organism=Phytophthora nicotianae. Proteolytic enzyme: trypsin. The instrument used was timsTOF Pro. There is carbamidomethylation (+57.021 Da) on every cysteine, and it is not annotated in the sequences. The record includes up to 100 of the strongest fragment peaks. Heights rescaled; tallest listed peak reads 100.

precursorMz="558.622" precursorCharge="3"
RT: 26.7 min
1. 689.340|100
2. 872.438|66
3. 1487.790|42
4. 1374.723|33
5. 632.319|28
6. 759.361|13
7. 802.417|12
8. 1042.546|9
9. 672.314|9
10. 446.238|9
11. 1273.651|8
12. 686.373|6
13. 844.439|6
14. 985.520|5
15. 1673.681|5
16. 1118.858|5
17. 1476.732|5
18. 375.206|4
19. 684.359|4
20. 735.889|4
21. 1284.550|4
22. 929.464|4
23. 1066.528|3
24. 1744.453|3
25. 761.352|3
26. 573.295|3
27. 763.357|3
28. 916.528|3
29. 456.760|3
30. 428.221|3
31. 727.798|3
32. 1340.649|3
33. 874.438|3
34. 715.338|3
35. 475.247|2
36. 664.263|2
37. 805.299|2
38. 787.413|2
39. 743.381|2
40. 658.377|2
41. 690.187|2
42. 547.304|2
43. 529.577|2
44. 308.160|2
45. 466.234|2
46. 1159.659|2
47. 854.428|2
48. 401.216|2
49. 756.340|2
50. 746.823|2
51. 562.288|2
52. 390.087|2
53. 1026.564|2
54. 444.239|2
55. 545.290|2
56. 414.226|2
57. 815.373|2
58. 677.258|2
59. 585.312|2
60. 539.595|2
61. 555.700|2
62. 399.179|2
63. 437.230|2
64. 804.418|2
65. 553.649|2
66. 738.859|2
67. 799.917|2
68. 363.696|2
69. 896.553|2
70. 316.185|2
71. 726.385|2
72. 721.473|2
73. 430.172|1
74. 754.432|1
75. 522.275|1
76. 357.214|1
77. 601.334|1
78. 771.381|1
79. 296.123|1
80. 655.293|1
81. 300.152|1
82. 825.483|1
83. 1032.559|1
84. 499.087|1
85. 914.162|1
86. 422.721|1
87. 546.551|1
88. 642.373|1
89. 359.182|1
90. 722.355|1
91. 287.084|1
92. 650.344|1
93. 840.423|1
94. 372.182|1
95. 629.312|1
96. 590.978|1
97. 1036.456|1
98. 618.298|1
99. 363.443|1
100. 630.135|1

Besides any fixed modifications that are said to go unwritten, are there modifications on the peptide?
None.

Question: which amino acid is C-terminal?
Lysine, written K.

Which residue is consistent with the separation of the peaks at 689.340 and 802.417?
A residue mass of 113.084, that of leucine or isoleucine (L/I), matches the observed gap of 113.077.

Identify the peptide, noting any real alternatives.
  GEITDKDIIGWANNK [0.99]

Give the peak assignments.
300.152 b3, 357.214 int KDI, 375.206 y3, 446.238 y4, 632.319 y5, 650.344 b12++, 672.314 y6-NH3, 689.340 y6, 735.889 y13-NH3++, 759.361 b7, 799.917 y14-H2O++, 802.417 y7, 844.439 a8, 854.428 b8-H2O, 872.438 b8, 985.520 b9, 1042.546 b10, 1273.651 y11, 1374.723 y12, 1487.790 y13

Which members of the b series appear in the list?
b3, b7, b8, b9, b10 and b12.